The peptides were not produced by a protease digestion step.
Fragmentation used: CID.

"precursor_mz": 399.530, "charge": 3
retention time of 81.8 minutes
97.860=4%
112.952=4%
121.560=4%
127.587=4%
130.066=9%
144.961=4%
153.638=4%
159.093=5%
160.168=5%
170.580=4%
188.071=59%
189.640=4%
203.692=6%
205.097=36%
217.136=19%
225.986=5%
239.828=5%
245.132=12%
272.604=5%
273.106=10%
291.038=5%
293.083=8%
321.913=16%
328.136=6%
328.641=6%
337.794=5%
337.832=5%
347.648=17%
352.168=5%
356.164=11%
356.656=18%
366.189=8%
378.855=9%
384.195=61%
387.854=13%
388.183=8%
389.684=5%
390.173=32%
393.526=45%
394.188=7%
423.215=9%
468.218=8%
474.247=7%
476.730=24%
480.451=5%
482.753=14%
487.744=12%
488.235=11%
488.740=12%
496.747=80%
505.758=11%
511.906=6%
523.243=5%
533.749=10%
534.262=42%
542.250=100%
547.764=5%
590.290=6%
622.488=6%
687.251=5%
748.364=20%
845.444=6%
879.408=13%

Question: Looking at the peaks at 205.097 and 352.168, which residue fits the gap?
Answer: The spacing comes out at 147.071. That corresponds to phenylalanine (F), residue mass 147.068.

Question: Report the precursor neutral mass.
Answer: 1195.568 Da, which is the difference m/z − 1.00728 multiplied by 3.

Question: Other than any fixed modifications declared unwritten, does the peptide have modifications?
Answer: Negative.

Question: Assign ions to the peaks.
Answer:
205.097: y1 +W
352.168: y2 +F
476.730: y7(2+)
542.250: y8(2+) +M
245.132: b2 +IM
366.189: b6(2+)
423.215: b7(2+) +N
496.747: b8(2+) +F
468.218: y7-NH3(2+)
487.744: b8-H2O(2+)
488.235: b8-NH3(2+)
217.136: a2
393.526: precursor-H2O(3+)
159.093: imm W
488.740: b8-NH3(2+) iso1

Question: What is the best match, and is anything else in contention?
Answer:
1. IMKDKDNFW (high, 99%)

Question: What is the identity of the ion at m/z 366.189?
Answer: The signal at m/z 366.189 is annotated b6(2+): the first 6 residues (IMKDKD), charge 2+.

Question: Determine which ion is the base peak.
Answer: The annotation at m/z 542.250 is y8(2+), which stands for the last 8 residues (MKDKDNFW), charge 2+.

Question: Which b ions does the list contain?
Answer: b2, b6, b7 and b8.